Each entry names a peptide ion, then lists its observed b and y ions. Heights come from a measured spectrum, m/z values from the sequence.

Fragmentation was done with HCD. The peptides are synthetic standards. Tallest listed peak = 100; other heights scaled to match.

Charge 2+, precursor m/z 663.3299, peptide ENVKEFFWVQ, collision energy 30
147.0764 <100> y1
244.0928 <11> b2
246.1448 <47> y2
343.1612 <5> b3
432.2242 <3> y3
540.7611 <7> b8 2+
600.2988 <10> b5
747.3672 <9> b6
894.4356 <21> b7
983.4985 <4> y7
1080.5149 <27> b8
1082.5669 <3> y8
1179.5834 <10> b9

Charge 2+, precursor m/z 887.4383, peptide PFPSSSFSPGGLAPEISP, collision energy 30
116.0706 <54> y1
203.1026 <88> y2
516.2453 <5> b5
542.2820 <35> y5
613.3192 <9> y6
750.3457 <7> b7
837.3777 <24> b8
1048.4734 <24> b11
1161.5575 <29> b12
1232.5946 <100> b13
1458.6899 <19> b15
1571.7740 <7> b16

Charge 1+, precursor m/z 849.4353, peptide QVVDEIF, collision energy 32
166.0863 <6> y1
228.1343 <100> b2
279.1703 <12> y2
327.2027 <40> b3
442.2296 <25> b4
571.2722 <58> b5
684.3563 <13> b6

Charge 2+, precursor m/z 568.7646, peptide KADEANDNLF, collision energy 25
166.0863 <53> y1
200.1394 <2> b2
279.1703 <10> y2
315.1663 <3> b3
372.6616 <5> b7 2+
429.6830 <18> b8 2+
444.2089 <7> b4
486.2251 <20> b9 2+
515.2460 <9> b5
629.2889 <9> b6
744.3159 <15> b7
858.3588 <100> b8
937.3898 <3> y8
971.4429 <65> b9

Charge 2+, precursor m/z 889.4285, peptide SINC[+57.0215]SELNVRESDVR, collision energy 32
175.1190 <12> y1
201.1234 <3> b2
274.1874 <100> y2
476.2463 <5> y4
544.2964 <2> y9 2+
587.2877 <2> b10 2+
605.2889 <2> y5
652.3337 <3> y11 2+
732.3490 <3> y12 2+
789.3705 <4> y13 2+
1173.5681 <2> b10
1302.6107 <4> b11
1504.6697 <78> b13
1603.7380 <2> b14

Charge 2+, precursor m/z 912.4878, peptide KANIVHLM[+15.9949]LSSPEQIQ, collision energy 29
147.0764 <62> y1
200.1394 <5> b2
260.1605 <47> y2
314.1823 <3> b3
388.2191 <11> y3
427.2664 <10> b4
518.8022 <3> b9 2+
526.3348 <24> b5
562.3182 <8> b10 2+
605.8343 <12> b11 2+
614.3144 <44> y5
654.3607 <4> b12 2+
663.3937 <25> b6
701.3464 <12> y6
718.8820 <33> b13 2+
776.4777 <32> b7
782.9113 <100> b14 2+
839.4532 <45> b15 2+
923.5131 <16> b8
1036.5972 <18> b9
1123.6293 <18> b10
1210.6613 <45> b11
1298.6409 <8> y11
1436.7566 <11> b13
1564.8152 <8> b14

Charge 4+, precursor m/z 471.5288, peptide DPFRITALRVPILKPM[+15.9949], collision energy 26
213.0870 <5> b2
258.6319 <6> b4 2+
263.1060 <10> y2
315.1739 <2> b5 2+
357.7146 <2> y6 2+
365.6978 <8> b6 2+
390.5645 <5> b10 3+
391.2010 <3> y3
418.9249 <1> y11 3+
485.2993 <2> y8 2+
504.2850 <16> y4
508.6533 <13> y13 3+
516.2565 <8> b4
541.8414 <12> y9 2+
557.6761 <100> y14 3+
577.3599 <37> y10 2+
585.3431 <11> b10 2+
590.0270 <23> y15 3+
617.3691 <1> y5
627.8838 <20> y11 2+
629.3406 <4> b5
684.4258 <3> y12 2+
690.4115 <1> b12 2+
714.4219 <1> y6

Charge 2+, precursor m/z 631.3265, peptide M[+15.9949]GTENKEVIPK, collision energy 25
147.1128 <3> y1
205.0641 <2> b2
244.1656 <100> y2
306.1118 <1> b3
357.2496 <6> y3
435.1544 <1> b4
453.2053 <2> b8 2+
456.3181 <4> y4
509.7473 <1> b9 2+
529.2980 <2> y9 2+
549.1973 <1> b5
558.2737 <1> b10 2+
585.3607 <2> y5
677.2923 <1> b6
806.3349 <5> b7
827.4985 <2> y7
905.4033 <10> b8
956.5411 <2> y8
1018.4874 <53> b9

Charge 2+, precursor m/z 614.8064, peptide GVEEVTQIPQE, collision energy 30
148.0604 <6> y1
157.0972 <9> b2
276.1190 <7> y2
286.1397 <7> b3
373.1718 <100> y3
415.1823 <11> b4
486.2558 <17> y4
514.2507 <8> b5
614.3144 <23> y5
615.2985 <23> b6
715.3621 <3> y6
743.3570 <3> b7
856.4411 <7> b8